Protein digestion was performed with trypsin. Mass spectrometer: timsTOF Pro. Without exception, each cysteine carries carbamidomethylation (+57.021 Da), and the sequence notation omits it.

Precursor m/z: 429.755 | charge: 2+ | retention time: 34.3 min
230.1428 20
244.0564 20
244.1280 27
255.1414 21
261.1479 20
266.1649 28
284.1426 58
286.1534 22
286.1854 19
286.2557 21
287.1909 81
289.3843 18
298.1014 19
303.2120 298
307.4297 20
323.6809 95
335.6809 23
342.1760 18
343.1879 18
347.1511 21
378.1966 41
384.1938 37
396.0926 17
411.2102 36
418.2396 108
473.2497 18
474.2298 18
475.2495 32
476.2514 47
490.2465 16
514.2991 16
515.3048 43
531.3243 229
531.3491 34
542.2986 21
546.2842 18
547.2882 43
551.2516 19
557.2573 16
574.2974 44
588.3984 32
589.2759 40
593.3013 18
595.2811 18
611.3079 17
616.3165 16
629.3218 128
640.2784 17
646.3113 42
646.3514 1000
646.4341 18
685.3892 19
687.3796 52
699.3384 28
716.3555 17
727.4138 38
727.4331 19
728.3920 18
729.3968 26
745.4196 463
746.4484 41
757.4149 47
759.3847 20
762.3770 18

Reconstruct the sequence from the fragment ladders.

The 2+ precursor ion, m/z 429.755, has neutral mass 857.495 Da.

The y-ion series, read from the C-terminus, with a start of 19.018 (water plus a proton):
y2 303.2120: +284.1942 = maybe K + R; order not shown
y3 418.2396: +115.0276 = D
y4 531.3243: +113.0847 = L/I
y5 646.3514: +115.0271 = D
y6 745.4196: +99.0682 = V
Going from the last y ion to the whole peptide (MH+): 113.08 = L/I

Result: LVDLD<284.1942>, incomplete where a mass is shown. L stands for leucine or isoleucine, which have the same mass.

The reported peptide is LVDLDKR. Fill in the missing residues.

KR weighs 284.196, for the gap of 284.1942.
Total: 857.497 Da calculated, 857.495 Da from the precursor.

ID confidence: almost certain
Assigned peaks: DK internal = 244.1280, y4(2+) = 266.1649, y2-17 = 286.1854, y2 = 303.2120, y5(2+) = 323.6809, y3 = 418.2396, y4-17 = 514.2991, y4 = 531.3243, y5-17 = 629.3218, y5 = 646.3514, y6-18 = 727.4138, y6-17 = 728.3920, y6 = 745.4196